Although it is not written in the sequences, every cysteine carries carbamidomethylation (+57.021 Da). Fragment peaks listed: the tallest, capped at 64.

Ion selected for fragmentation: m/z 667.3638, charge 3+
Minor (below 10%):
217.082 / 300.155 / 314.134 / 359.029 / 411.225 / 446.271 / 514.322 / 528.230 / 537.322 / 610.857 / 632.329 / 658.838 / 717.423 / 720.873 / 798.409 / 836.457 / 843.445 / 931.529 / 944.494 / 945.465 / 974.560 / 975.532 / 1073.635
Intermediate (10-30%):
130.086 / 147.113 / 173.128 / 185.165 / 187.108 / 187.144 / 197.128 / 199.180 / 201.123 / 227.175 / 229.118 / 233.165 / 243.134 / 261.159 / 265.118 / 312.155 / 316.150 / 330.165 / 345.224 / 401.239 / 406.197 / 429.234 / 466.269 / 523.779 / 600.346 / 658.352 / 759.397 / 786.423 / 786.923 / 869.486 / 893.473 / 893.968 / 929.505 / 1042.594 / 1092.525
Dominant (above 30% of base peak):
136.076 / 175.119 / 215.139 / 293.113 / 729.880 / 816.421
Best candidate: LTDVIPSEVDTTSRLTPR
Estimated probability: 90%
Modified residues: none | Calculated mass: 1999.0586 Da | Precursor error: +5.5 ppm | Matched intensity: 39% | Cleavages seen: 7 of 17 | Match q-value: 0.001 | Order taken from the database: L1-T2, P6-V9, T11-P17
Assigned peaks: 175.119 -> y1, 187.144 -> a2, 197.128 -> b2-H2O, 215.139 -> b2, 312.155 -> b3-H2O, 314.134 -> internal PSE, 316.150 -> internal TDV, 330.165 -> b3, 401.239 -> a4, 411.225 -> b4-H2O, 429.234 -> b4, 466.269 -> y8^2, 523.779 -> y9^2, 528.230 -> internal PSEVD, 720.873 -> y13-H2O^2, 729.880 -> y13^2, 786.423 -> y14^2, 786.923 -> y14^2 13C, 893.473 -> y16^2, 893.968 -> y16^2 13C, 931.529 -> y8

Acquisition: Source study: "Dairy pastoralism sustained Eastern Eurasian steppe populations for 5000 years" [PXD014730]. Experimental condition: organism: Homo sapiens (ancient); material: dental calculus; extract: demineralized, SP3 protein extraction. Protein digestion was performed with trypsin. Data were collected on Q Exactive.